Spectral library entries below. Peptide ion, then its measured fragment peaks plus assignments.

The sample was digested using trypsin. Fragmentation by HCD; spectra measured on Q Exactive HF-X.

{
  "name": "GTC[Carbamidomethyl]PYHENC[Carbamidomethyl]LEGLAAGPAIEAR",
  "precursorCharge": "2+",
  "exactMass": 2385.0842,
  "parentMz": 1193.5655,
  "mz": [956.936, 319.165, 204.137, 1185.055, 1034.512, 948.425, 1151.529, 825.885, 1184.568, 713.405, 899.422, 964.978, 1014.450, 947.933, 855.482, 1025.589, 784.443, 904.451, 246.159, 435.157, 1709.729, 1114.531, 845.335, 663.269, 1594.703, 739.860, 1250.597, 716.292, 1541.800, 1670.843, 418.235, 958.415, 762.340, 532.279, 1066.492, 656.381, 132.613, 1361.558, 1234.522, 1379.636, 129.104, 106.377, 300.936, 186.126, 679.354, 175.122, 534.226, 132.668, 1673.713, 106.322, 375.203, 1602.683, 1531.656, 1154.633, 147.115, 506.232, 1165.570, 688.293, 516.204, 1427.751, 1381.602, 1542.777, 959.377, 301.099],
  "ab": [100, 27, 25, 15, 14, 13, 13, 10, 10, 10, 10, 10, 9, 9, 8, 8, 8, 7, 7, 6, 6, 6, 5, 5, 5, 5, 5, 5, 5, 5, 5, 5, 4, 4, 4, 4, 4, 4, 4, 4, 4, 4, 4, 3, 3, 3, 3, 3, 3, 3, 3, 3, 3, 3, 3, 3, 3, 3, 2, 2, 2, 2, 2, 2],
  "assignment": ["", "", "", "p-NH3²⁺", "y19²⁺", "", "", "", "p-H2O²⁺", "y7", "", "", "", "", "y9", "y11", "y8", "y17²⁺", "y2", "", "", "y20²⁺", "b7", "", "", "", "", "b6", "y15", "y16", "", "", "", "", "", "y6", "", "", "", "", "", "", "", "", "", "y1", "", "", "b15", "", "y3", "b14", "b13", "y12", "", "", "", "a6", "", "y14", "", "", "b8", "b3-H2O"]
}
How sure: 0.99

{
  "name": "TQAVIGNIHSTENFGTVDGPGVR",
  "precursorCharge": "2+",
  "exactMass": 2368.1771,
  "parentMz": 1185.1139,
  "mz": [485.290, 1176.606, 301.155, 400.225, 1572.763, 1435.701, 934.522, 1176.122, 230.117, 928.961, 985.504, 797.463, 1177.585, 1348.670, 1071.057, 1884.948, 857.460, 600.317, 175.122, 131.730, 1118.575, 372.229, 1856.924, 513.311, 1004.533, 1070.559, 1167.599, 1021.559, 667.353, 131.675, 1035.039, 684.377, 1247.621, 428.268, 780.439, 1685.841, 131.786, 1251.650, 786.883, 699.389, 1163.109, 1886.904, 1512.767, 906.525, 956.445, 1970.013, 900.452, 1164.085, 495.300, 1122.608, 468.271, 414.242, 800.438, 1365.691, 1167.115, 685.371, 976.505, 1858.876, 917.506, 552.325, 570.331, 666.367, 535.304, 1799.898],
  "ab": [100, 31, 28, 23, 23, 19, 14, 14, 13, 12, 12, 11, 10, 10, 10, 9, 9, 9, 9, 9, 8, 7, 7, 7, 6, 6, 6, 6, 6, 6, 5, 5, 5, 5, 4, 4, 4, 4, 4, 4, 3, 3, 3, 3, 3, 3, 3, 3, 3, 2, 2, 2, 2, 2, 2, 2, 2, 2, 2, 2, 2, 2, 2, 2],
  "assignment": ["y5", "p-NH3²⁺", "b3", "b4", "y15", "y14", "b9", "", "b2", "y18²⁺", "y19²⁺", "b8", "", "y13", "y21²⁺ iso1", "b18", "y9", "y6", "y1", "", "y11", "a4", "y18", "b5", "y10", "y21²⁺", "", "b10", "b7-NH3", "", "y20²⁺", "b7", "y12", "y4", "b8-NH3", "y16", "", "b12", "y15²⁺", "y7", "", "", "b14", "a9", "", "y19", "y17²⁺", "", "b5-H2O", "b11", "", "", "y8", "b13", "", "", "y19-H2O²⁺", "", "b9-NH3", "b6-H2O", "b6", "b7-H2O", "", "y17"]
}
How sure: 0.99

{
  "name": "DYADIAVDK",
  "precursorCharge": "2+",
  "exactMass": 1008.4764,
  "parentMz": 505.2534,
  "mz": [251.106, 221.132, 731.403, 760.392, 136.078, 120.083, 279.102, 249.127, 660.366, 262.143, 300.160, 613.322, 432.252, 517.230, 244.169, 545.337, 371.197, 110.073, 489.235, 361.213, 147.115, 233.095, 370.159, 191.084, 381.231, 101.073, 206.084, 129.104, 659.355, 177.104, 176.110, 470.269, 350.140, 512.275, 742.381, 267.153, 399.229, 300.930, 130.088, 229.122, 188.074, 241.116, 261.091, 226.159, 235.120, 465.166, 357.181, 322.159, 398.156, 343.203, 269.110, 201.127, 234.080, 240.117, 363.219, 442.271, 146.062, 203.121, 185.132, 499.223, 207.115, 158.099, 286.144, 907.462],
  "ab": [100, 83, 38, 27, 21, 19, 17, 16, 16, 15, 13, 12, 12, 12, 12, 11, 10, 10, 9, 9, 6, 6, 6, 6, 6, 6, 4, 4, 4, 4, 4, 3, 3, 3, 3, 3, 3, 3, 2, 2, 2, 2, 2, 2, 2, 2, 2, 2, 2, 2, 2, 2, 2, 2, 1, 1, 1, 1, 1, 1, 1, 1, 1, 1],
  "assignment": ["a2", "", "y7", "", "imm(Y)", "", "b2", "", "y6", "y2", "int ADI", "", "y4", "", "", "y5", "int ADIA", "", "", "y3", "y1", "", "", "", "", "", "", "y1-H2O", "", "", "", "", "b3", "", "", "", "int DIAV", "", "y1-NH3", "int DI", "", "", "b2-H2O", "", "", "b4", "", "", "", "y3-H2O", "", "int DI-CO", "", "", "", "", "", "", "int IA", "", "", "", "int AVD", ""]
}
How sure: 0.99

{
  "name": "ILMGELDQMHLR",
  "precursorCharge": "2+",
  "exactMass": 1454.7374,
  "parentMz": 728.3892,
  "mz": [1045.582, 186.126, 129.104, 199.183, 227.179, 1229.594, 1098.552, 615.300, 502.270, 136.078, 1230.612, 276.170, 849.459, 912.486, 799.399, 175.122, 684.372, 614.338, 299.212, 523.294, 983.438, 986.509, 143.120, 110.073, 587.347, 1090.605, 171.115, 133.088, 748.408, 318.116, 365.197, 284.202, 868.410, 948.529, 601.342, 425.269, 671.840, 116.172, 288.207, 412.299, 549.781, 104.055, 309.197, 200.142, 483.302, 169.136, 197.131, 615.869, 615.818, 943.534, 242.153, 1041.531, 120.083, 556.311, 341.186, 347.187, 201.126, 680.345, 147.115, 370.214, 217.140, 394.287, 544.322, 213.163],
  "ab": [100, 68, 40, 38, 30, 17, 17, 12, 12, 10, 10, 9, 9, 9, 9, 8, 8, 8, 8, 7, 7, 7, 7, 6, 6, 6, 6, 6, 5, 5, 5, 4, 4, 4, 4, 4, 4, 4, 4, 4, 4, 4, 4, 4, 4, 4, 4, 4, 4, 4, 3, 3, 3, 3, 3, 3, 3, 3, 3, 3, 3, 3, 3, 3],
  "assignment": ["", "", "", "a2", "b2", "y10", "y9", "y10²⁺", "", "", "", "", "", "y7", "y6", "y1", "y5", "", "", "", "", "", "", "imm(H)", "", "", "", "", "", "int MGE", "", "", "", "", "", "y3", "y11²⁺", "", "y2", "", "y9²⁺", "imm(M)", "", "", "", "", "", "", "", "", "", "y8", "", "y4", "", "", "", "", "", "", "", "", "", ""]
}
How sure: 0.99